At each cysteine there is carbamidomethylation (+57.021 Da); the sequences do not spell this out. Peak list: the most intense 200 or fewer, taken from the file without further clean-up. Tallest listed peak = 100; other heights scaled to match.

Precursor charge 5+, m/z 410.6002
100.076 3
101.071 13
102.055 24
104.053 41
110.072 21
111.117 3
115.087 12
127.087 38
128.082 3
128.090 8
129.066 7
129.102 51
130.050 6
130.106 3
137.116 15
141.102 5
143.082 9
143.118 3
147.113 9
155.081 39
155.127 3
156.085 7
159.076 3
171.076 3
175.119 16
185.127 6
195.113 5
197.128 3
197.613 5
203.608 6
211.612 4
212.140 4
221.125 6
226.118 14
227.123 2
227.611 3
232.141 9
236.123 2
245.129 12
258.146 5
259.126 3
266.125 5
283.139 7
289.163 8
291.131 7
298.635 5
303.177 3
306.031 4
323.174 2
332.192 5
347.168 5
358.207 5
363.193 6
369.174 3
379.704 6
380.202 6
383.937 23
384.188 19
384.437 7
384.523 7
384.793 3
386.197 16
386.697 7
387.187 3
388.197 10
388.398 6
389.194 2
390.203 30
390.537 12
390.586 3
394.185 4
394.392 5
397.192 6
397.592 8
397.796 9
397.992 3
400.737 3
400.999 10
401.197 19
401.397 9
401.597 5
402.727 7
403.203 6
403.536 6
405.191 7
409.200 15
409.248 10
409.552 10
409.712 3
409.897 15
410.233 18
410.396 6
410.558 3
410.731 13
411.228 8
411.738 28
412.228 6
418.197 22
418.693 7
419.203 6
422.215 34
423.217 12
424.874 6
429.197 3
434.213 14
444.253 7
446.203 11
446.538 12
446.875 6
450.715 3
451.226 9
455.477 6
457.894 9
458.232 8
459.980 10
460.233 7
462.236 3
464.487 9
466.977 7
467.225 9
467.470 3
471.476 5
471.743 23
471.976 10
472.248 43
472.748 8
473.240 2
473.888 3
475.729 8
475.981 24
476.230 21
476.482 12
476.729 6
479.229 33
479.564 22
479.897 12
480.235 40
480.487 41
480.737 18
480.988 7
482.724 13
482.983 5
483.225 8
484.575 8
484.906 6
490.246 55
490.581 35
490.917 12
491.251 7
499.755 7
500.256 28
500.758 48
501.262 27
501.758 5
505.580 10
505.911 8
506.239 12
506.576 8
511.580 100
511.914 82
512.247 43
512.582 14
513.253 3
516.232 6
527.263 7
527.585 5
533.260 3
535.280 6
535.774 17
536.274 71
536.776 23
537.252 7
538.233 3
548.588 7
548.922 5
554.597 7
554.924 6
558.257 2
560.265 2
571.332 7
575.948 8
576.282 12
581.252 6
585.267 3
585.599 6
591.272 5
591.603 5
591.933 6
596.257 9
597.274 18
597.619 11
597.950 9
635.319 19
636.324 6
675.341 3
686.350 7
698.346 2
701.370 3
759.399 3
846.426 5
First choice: MKQEPVRSEEGRDM[+15.9949]ANR, 0.99
Molecular formula: C80H137N29O30S2; Calculated mass: 2047.9528 Da; Precursor error: +5.8 ppm; Intensity explained: 24%; Bonds covered: 9 of 16; Protein: Rho-related GTP-binding protein RhoC (RHOC, P08134); Residues: 134-150; Protein's organism: Homo sapiens; Neutral mass: 2047.965 Da; Order not shown by the fragments: M1-K2, R7-E9, G11-A15
Fragment annotation: imm(Q) at 101.07; imm(E) at 102.06; imm(M) at 104.05; y1 at 175.12; b4(2+) at 259.13; y2 at 289.16; y7-CH4SO(2+) at 386.20; y7-CH4SO(2+)+i at 386.70; b3 at 388.20; precursor-CH4SO(5+) at 397.80; y7(2+) at 418.20; y11(3+) at 446.20; y11(3+)+i at 446.54; y11(3+)+2i at 446.88; y8-CH4SO(2+) at 450.72; y12(3+) at 479.23; y12(3+)+i at 479.56; y12(3+)+2i at 479.90; y8(2+) at 482.72; y8(2+)+i at 483.23; y13(3+) at 511.58; y13(3+)+i at 511.91; y13(3+)+2i at 512.25; y13(3+)+3i at 512.58; y9-H2O(2+) at 538.23; y14(3+) at 554.60; y15(3+) at 597.27

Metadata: Sample species: Homo sapiens. Recorded for this sample: material: breast tumour tissue (FFPE) spiked with super-SILAC mix. Enzyme: trypsin. MS/MS fragmentation: HCD.